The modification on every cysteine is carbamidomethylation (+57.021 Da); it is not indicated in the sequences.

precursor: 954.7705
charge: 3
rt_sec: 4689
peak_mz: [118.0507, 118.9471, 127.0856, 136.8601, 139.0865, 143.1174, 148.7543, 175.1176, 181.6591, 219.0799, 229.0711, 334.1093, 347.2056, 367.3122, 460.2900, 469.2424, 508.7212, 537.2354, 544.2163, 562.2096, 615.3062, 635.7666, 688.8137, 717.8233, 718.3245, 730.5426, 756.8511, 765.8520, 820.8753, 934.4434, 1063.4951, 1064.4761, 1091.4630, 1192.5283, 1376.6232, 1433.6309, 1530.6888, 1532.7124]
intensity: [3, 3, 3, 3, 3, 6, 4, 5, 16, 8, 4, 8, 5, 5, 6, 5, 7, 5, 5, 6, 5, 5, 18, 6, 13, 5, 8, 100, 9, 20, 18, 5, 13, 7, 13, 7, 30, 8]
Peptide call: M(ox)ADIDGVTGSAGLQPGPSEETDEELTAR
Confidence: 90%
Mods: oxidation on M1; Share of listed intensity explained: 73%; Protein match: ECF RNA polymerase sigma factor SigH (sigH, P9WGH9); Location: 1-28; Taxon: Mycobacterium tuberculosis; Precursor neutral mass: 2861.290 Da
Fragment assignments: 175.1176 y1; 219.0799 b2; 334.1093 b3; 347.2056 y3; 460.2900 y4; 544.2163 b5-H2O; 562.2096 b5; 688.8137 y12²⁺; 756.8511 y14-H2O²⁺; 765.8520 y14²⁺; 820.8753 y15-H2O²⁺; 934.4434 y8; 1063.4951 y9; 1064.4761 y21-NH3²⁺; 1091.4630 b12; 1192.5283 y10; 1376.6232 y12; 1433.6309 y13; 1530.6888 y14

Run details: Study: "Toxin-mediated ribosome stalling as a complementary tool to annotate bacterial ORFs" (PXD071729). This one is from Mycobacterium tuberculosis H37Rv. Digestion was done with trypsin. Instrument = Orbitrap Eclipse.